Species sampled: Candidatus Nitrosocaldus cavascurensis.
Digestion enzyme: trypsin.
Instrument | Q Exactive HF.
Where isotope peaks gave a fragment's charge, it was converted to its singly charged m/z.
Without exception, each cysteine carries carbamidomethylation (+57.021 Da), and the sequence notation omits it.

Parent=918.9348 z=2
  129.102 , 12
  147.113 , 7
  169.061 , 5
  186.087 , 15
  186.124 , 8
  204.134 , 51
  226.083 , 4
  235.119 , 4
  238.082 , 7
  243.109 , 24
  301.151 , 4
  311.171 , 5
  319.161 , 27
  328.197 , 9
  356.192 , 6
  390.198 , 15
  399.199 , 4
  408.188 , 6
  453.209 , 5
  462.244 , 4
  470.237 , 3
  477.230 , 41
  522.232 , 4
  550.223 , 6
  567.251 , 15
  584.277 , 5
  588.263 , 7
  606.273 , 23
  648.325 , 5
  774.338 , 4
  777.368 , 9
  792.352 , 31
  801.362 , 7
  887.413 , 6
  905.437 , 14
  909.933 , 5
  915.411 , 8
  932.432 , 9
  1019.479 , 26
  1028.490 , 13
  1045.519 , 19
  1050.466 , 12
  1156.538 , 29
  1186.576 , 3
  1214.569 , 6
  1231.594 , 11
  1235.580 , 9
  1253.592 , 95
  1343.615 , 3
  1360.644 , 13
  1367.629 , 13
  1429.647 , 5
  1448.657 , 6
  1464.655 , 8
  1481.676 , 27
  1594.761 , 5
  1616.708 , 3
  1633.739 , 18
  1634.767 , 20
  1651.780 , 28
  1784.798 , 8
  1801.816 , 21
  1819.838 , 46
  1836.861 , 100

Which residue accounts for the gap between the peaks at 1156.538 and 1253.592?
A gap of 97.054 fits proline (P), residue mass 97.053.

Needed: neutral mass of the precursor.
1835.855 Da, i.e. (m/z − 1.00728) × 2.

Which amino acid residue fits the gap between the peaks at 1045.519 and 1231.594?
The observed gap, 186.075, agrees with the residue mass of tryptophan (W), 186.079.

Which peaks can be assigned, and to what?
y1-H2O 129.10; y1 147.11; b2-NH3 169.06; b2 186.09; y2-H2O 186.12; y2 204.13; b3-NH3 226.08; PH internal 235.12; b3 243.11; y3-H2O 301.15; y3 319.16; a4 328.20; b4 356.19; y4 390.20; GLNN internal 399.20; b5-NH3 453.21; PHNL internal 462.24; b5 470.24; y5 477.23; b6-NH3 567.25; b6 584.28; y6-H2O 588.26; y6 606.27; PHNLW internal 648.33; y7-H2O 774.34; PHNLWE internal 777.37; y7 792.35; b8-NH3 801.36; y8 905.44; p-H2O++ 909.93; b9-NH3 915.41; b9 932.43; y9 1019.48; b10-NH3 1028.49; b10 1045.52; y10 1156.54; b11-NH3 1214.57; b11 1231.59; y11-H2O 1235.58; y11 1253.59; b12-NH3 1343.62; b12 1360.64; y12 1367.63; y13-NH3 1464.66; y13 1481.68; y14 1594.76; b15-NH3 1616.71; b15 1633.74; y15-NH3 1634.77; y15 1651.78; p 1836.86

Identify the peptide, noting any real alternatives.
GQGLNNPHNLWESADGK
Match probability: 99%

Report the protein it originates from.
YNCE-like beta-propeller domain-containing protein (NCAV_0415, A0A2K5APS5), residues 356 to 372.

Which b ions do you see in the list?
b2, b3, b4, b5, b6, b9, b10, b11, b12 and b15.